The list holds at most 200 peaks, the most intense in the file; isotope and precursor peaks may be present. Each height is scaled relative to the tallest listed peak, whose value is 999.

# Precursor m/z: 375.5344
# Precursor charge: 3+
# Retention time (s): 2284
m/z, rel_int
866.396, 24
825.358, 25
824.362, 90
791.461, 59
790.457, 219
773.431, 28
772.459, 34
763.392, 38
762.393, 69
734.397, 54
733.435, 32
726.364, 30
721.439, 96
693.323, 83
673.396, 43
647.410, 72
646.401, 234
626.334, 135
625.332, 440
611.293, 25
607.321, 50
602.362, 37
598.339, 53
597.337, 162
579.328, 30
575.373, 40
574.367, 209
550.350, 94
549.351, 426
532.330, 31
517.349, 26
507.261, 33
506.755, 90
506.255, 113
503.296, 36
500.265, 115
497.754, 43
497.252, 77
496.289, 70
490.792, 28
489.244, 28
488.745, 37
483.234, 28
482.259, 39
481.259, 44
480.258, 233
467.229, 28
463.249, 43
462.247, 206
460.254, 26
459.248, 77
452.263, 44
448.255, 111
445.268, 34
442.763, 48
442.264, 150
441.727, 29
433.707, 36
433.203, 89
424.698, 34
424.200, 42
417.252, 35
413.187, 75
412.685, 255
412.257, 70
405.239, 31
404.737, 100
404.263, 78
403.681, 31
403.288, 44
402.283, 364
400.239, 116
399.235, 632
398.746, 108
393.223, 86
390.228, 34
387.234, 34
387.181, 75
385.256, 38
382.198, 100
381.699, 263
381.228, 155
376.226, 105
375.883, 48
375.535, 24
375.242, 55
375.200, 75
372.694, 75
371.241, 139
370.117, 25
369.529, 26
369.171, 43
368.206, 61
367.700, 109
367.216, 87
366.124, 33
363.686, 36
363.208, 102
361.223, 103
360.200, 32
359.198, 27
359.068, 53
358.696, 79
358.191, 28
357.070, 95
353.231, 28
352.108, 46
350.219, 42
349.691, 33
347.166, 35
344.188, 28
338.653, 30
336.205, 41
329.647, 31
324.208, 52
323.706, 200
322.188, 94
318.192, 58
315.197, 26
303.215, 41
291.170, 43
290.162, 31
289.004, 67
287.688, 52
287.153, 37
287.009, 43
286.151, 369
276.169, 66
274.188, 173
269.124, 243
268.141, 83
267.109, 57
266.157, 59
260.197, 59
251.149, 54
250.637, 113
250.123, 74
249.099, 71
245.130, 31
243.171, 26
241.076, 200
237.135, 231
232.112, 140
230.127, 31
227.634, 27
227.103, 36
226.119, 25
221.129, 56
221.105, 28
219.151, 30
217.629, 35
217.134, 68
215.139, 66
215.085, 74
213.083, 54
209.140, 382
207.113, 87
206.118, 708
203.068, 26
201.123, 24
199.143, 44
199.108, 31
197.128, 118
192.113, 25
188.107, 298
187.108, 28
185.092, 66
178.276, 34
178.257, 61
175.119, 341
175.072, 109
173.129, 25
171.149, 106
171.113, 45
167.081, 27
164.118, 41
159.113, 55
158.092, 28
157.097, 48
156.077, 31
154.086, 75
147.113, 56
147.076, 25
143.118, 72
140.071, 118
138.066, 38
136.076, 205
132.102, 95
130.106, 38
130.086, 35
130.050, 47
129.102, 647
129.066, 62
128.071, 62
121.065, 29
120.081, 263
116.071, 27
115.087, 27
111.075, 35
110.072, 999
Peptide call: ERLPEHCKL [99%]
Formula: C48H81N15O14S
Calculated monoisotopic mass: 1123.5808 Da
Mass error: +0.5 ppm
Bond coverage: 7 of 8
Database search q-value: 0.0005
Order not fixed by the main ion series: E1-R2
Fragment matches:
132.102	y1 +L
260.197	y2 +K
363.208	y3 +C
500.265	y4 +H
250.637	y4^2
726.364	y6 +PE
363.686	y6^2
286.151	b2 +ER
399.235	b3 +L
496.289	b4 +P
625.332	b5 +E
762.393	b6 +H
381.699	b6^2
433.203	b7^2 +C
497.252	b8^2 +K
243.171	y2-17
483.234	y4-17
611.293	y5-18
268.141	b2-18
269.124	b2-17
381.228	b3-18
607.321	b5-18
372.694	b6-18^2
424.200	b7-18^2
371.241	a3
597.337	a5
734.397	a6
369.529	precursor-18^3
375.535	precursor^3
352.108	EHC-18 internal
369.171	HCK internal
370.117	EHC internal
110.072	H immonium
111.075	H immonium M+1
287.153	b2 M+1
382.198	b6^2 M+1
400.239	b3 M+1
424.698	b7-18^2 M+1
433.707	b7^2 M+1
497.754	b8^2 M+1
598.339	a5 M+1
626.334	b5 M+1
763.392	b6 M+1

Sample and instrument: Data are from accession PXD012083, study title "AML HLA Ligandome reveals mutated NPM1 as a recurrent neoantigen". Sample source (organism): Homo sapiens. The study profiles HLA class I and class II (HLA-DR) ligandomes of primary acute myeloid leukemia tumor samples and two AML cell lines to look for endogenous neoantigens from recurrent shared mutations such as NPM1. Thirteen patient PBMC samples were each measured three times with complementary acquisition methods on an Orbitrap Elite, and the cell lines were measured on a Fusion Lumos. Experimental condition: clinical group: acute myeloid leukemia; extract: HLA-bound peptides (immunoprecipitation). Keep in mind that nobody digested this sample with a protease before measuring it. How were the ions fragmented? By HCD.